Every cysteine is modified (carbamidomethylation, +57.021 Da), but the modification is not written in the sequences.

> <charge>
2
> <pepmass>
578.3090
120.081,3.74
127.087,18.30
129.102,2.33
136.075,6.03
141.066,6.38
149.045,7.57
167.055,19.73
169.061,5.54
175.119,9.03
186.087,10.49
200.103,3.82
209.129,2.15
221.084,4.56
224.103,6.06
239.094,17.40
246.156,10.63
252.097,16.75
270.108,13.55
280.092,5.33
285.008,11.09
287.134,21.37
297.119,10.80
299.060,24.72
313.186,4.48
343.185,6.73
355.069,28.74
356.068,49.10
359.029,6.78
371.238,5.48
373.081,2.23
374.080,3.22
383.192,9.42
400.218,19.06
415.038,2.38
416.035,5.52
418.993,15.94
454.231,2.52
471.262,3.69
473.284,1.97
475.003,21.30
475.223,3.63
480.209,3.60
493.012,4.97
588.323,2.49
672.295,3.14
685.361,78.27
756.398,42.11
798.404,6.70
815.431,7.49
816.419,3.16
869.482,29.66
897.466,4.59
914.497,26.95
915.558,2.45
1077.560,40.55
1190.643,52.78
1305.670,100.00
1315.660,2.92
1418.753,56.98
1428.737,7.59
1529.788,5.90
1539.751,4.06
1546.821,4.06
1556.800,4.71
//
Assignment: DK(+43.01)LAPLGGDAR
Estimated confidence: 0.90
Runners-up: nothing close
PTMs: carbamylation on K2; Chemical formula: C48H82N16O17; Calculated mass: 1154.6044 Da; Share of listed intensity explained: 27%; Protein: Enoyl-[acyl-carrier-protein] reductase [NADH] (fabV, Q9HZP8); Protein's organism: Pseudomonas aeruginosa
Explained peaks: y1 +R at 175.119, y2 +A at 246.156, y5 +GGD at 475.223, y7 +PL at 685.361, y7 2+ at 343.185, y8 +A at 756.398, y9 +L at 869.482, b2 +DK(+43.01) at 287.134, b3 +L at 400.218, b2-NH3 at 270.108, b3-NH3 at 383.192, b4-NH3 at 454.231

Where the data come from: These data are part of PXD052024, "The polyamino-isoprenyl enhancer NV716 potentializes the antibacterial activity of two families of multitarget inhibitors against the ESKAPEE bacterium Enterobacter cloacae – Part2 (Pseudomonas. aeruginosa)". The sample was sourced from Pseudomonas aeruginosa BWHPSA046. Sample details: strain: PAO1; material: total cell lysate; extract: streptavidin enrichment of desthiobiotin-clicked proteins. Proteins were proteolysed with trypsin. Spectrometer: Q Exactive Plus. Fragment peaks have been charge-reduced to 1+ wherever their charge could be determined.